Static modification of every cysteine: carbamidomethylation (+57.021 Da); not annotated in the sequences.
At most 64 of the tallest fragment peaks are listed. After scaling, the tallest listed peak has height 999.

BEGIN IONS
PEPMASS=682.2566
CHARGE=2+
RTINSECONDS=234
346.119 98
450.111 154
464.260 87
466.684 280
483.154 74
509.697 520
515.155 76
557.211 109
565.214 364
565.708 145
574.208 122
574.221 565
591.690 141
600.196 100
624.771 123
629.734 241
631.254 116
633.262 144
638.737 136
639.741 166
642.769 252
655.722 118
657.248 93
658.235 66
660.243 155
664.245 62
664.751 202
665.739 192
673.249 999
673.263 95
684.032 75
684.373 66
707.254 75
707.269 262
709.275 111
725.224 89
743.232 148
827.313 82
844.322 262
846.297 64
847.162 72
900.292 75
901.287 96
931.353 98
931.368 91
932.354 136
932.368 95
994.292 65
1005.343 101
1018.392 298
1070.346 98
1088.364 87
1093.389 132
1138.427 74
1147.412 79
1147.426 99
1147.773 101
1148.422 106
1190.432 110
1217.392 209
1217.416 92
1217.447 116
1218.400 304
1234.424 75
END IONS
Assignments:
* 707.269 = y5
* 844.322 = y6 +H
* 931.353 = y7 +S
* 1018.392 = y8 +S
* 509.697 = y8^2+
* 1147.426 = y9 +E
* 574.221 = y9^2+
* 638.737 = y10^2+ +E
* 346.119 = b3 +SEE
* 657.248 = b6 +SSH
* 900.292 = b7 +Y(ph)
* 1088.364 = b9 +ST
* 1217.392 = b10 +E
* 827.313 = y6-NH3
* 565.214 = y9-H2O^2+
* 565.708 = y9-NH3^2+
* 629.734 = y10-H2O^2+
* 1070.346 = b9-H2O
* 600.196 = b10-H2O^2+
* 633.262 = precursor-H3PO4^2+
* 673.249 = precursor-H2O^2+
* 1148.422 = y9 13C
* 1218.400 = b10 13C
Matches:
1. SEESSHY(ph)STEK - 99%
Modifications: phosphorylation on Y7
Elemental formula: C52H79N14O27P
Monoisotopic mass: 1362.4977 Da
Error: +0.7 ppm
Matched intensity: 54%
Backbone bonds with an ion: 9 of 10
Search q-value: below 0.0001
Source protein: Double-stranded RNA-specific adenosine deaminase (ADAR, P55265)
Location: 581-591
Taxon: Homo sapiens
Precursor neutral mass: 1362.499 Da
Residues the ladder does not order: S8-T9

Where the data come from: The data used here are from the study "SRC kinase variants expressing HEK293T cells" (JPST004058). This one is from Homo sapiens. Sample conditions: strain: HEK293T; material: cell lysate; extract: TiO2 phosphopeptide enrichment. Protease used: trypsin.